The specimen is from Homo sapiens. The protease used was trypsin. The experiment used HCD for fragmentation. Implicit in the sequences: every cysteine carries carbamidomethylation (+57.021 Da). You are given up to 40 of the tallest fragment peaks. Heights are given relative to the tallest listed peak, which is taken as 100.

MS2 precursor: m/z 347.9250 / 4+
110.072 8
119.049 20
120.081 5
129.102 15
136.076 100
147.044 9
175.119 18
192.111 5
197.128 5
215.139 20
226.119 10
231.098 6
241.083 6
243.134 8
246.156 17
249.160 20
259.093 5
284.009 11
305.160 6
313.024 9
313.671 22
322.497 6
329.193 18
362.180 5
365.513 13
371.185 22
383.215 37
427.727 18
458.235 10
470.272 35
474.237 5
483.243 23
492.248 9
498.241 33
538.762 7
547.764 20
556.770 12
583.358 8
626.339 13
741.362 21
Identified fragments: 175.119 y1+ +R | 246.156 y2+ +A | 383.215 y3+ +H | 192.111 y3++ | 498.241 y4+ +D | 626.339 y5+ +K | 313.671 y5++ | 741.362 y6+ +D | 371.185 y6++ | 427.727 y7++ +L | 492.248 y8++ +E | 556.770 y9++ +Q[Deamidated] | 305.160 y5-NH3++ | 362.180 y6-H2O++ | 483.243 y8-H2O++ | 547.764 y9-H2O++ | 249.160 a2+ | 215.139 internal LQ[Deamidated]-CO | 231.098 internal Q[Deamidated]E-CO | 241.083 internal Q[Deamidated]E-H2O | 243.134 internal LQ[Deamidated] | 259.093 internal Q[Deamidated]E | 110.072 H immonium | 136.076 Y immonium
Peptide call: YLQ[Deamidated]ELDKDHAR
Reliability: confident, 99%
Modified residues: deamidation on Q3; Formula: C60H93N17O21; Mass error: -1.7 ppm; Share of listed intensity explained: 71%; Bonds covered: 9 of 10